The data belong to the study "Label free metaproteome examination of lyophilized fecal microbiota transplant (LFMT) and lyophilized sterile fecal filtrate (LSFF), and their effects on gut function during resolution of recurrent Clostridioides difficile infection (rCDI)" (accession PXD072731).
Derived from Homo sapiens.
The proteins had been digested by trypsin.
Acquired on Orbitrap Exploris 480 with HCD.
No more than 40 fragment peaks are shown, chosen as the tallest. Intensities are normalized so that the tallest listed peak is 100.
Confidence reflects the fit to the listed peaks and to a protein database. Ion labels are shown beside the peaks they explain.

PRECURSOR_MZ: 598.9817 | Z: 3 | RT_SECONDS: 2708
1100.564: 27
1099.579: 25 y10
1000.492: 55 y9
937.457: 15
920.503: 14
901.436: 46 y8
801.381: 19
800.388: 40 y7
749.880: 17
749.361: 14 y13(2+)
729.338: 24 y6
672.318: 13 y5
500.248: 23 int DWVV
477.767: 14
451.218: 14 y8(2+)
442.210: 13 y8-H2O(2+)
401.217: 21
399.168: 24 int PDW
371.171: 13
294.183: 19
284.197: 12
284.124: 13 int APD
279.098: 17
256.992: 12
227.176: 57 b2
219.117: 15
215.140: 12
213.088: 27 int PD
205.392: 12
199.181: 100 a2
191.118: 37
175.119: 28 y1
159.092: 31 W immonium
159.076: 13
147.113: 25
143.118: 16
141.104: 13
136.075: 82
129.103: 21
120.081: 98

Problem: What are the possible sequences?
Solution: LIAPDWVVTAGHC(cam)ISR, probability 99%

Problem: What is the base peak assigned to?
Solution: m/z 199.181, ion a2, the first 2 residues (LI), charge 1+, minus CO.

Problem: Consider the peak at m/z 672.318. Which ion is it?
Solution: The annotation at m/z 672.318 is y5, which stands for the last 5 residues (HCISR), charge 1+.

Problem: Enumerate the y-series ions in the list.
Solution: y1, y5, y6, y7, y8, y9, y10 and y13.

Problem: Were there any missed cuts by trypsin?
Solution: None.